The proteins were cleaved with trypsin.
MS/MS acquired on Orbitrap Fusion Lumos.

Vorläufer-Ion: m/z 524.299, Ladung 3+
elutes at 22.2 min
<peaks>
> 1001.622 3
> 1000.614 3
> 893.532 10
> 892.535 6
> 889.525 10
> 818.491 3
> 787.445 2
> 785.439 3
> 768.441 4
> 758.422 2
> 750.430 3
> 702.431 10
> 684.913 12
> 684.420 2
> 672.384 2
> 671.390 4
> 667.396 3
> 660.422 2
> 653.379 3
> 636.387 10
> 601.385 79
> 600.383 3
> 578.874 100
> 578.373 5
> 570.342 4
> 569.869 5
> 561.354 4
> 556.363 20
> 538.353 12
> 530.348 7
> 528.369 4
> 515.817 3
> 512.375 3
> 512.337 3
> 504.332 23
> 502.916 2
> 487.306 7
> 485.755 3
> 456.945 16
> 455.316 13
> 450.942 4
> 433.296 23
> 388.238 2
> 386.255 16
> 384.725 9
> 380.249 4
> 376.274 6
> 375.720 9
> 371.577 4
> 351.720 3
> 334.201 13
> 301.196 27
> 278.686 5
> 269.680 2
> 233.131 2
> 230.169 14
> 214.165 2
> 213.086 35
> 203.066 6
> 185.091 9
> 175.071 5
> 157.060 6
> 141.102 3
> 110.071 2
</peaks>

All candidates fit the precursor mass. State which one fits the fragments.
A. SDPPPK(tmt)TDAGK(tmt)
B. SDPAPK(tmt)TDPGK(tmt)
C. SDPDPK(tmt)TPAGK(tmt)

Option C. Counting the matched b and y ions gives 6 for A, 6 for B and 13 for C.

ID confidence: firm
Labelled peaks: a2 (175.071) | internal-DP-CO (185.091) | b2 (203.066) | internal-DP (213.086) | cleaved tag (230.169) | y4^2 (301.196) | y5^2 (351.720) | y1 (376.274) | y2 (433.296) | internal-PK(tmt) (455.316) | y9^3 (456.945) | b7^2 (485.755) | y3-NH3 (487.306) | y3 (504.332) | y6^2 (530.348) | internal-PK(tmt)T-H2O (538.353) | internal-PK(tmt)T (556.363) | y7-H2O^2 (569.869) | internal-DPK(tmt) (570.342) | y7^2 (578.874) | y4 (601.385) | y8^2 (636.387) | internal-PDPK(tmt) (667.396) | internal-DPK(tmt)T (671.390) | y5-H2O (684.420) | y9^2 (684.913) | y5 (702.431) | internal-PDPK(tmt)T (768.441)